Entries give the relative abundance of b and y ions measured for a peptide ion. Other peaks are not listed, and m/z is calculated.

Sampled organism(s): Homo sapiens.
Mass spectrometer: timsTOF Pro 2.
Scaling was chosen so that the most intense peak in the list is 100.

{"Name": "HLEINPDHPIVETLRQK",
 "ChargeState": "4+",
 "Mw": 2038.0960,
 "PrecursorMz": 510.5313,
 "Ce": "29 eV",
 "masses": [216.140, 247.142, 251.150, 272.682, 275.171, 304.164, 323.206, 352.690, 380.193, 387.727, 410.203, 431.272, 437.261, 478.733, 493.277, 493.803, 527.259, 542.330, 544.357, 583.801, 607.320, 610.859, 633.336, 645.404, 668.373, 697.857, 704.373, 716.899, 748.381, 773.920, 774.447, 804.923, 819.400, 830.462, 873.515, 894.984, 956.458, 986.599, 1053.511, 1083.652, 1166.595, 1220.711, 1265.664, 1335.738, 1394.706, 1432.791],
 "heights": [4, 3, 40, 13, 4, 5, 16, 5, 67, 7, 11, 22, 22, 55, 64, 22, 23, 89, 28, 33, 100, 43, 27, 68, 11, 12, 7, 53, 4, 26, 78, 1, 62, 14, 78, 10, 21, 28, 2, 49, 2, 4, 3, 2, 2, 2],
 "ann": ["y3++", "b4++", "b2+", "y4++", "y2+", "b5++", "y5++", "b6++", "b3+", "y6++", "b7++", "y3+", "y7++", "b8++", "b4+", "y8++", "b9++", "y9++", "y4+", "b10++", "b5+", "y10++", "b11++", "y5+", "y11++", "b12++", "b6+", "y12++", "b13++", "y13++", "y6+", "b14++", "b7+", "y14++", "y7+", "y15++", "b8+", "y8+", "b9+", "y9+", "b10+", "y10+", "b11+", "y11+", "b12+", "y12+"]}

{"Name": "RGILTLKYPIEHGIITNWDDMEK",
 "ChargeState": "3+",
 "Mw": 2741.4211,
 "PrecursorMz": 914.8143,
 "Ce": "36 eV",
 "masses": [407.196, 522.223, 637.250, 642.887, 654.430, 711.417, 729.838, 782.525, 794.359, 823.329, 853.012, 899.427, 903.535, 937.372, 945.588, 980.959, 1038.420, 1111.110, 1168.624, 1234.144, 1284.767, 1293.667, 1298.665],
 "heights": [58, 77, 24, 75, 63, 55, 100, 38, 69, 54, 66, 66, 69, 54, 31, 48, 39, 33, 55, 64, 7, 37, 53],
 "ann": ["y3+", "y4+", "y5+", "b11++", "b6+", "b12++", "y12++", "b7+", "y13++", "y6+", "b15++", "y15++", "b16++", "y7+", "b8+", "y16++", "y8+", "b19++", "b20++", "b21++", "b11+", "y22++", "b22++"]}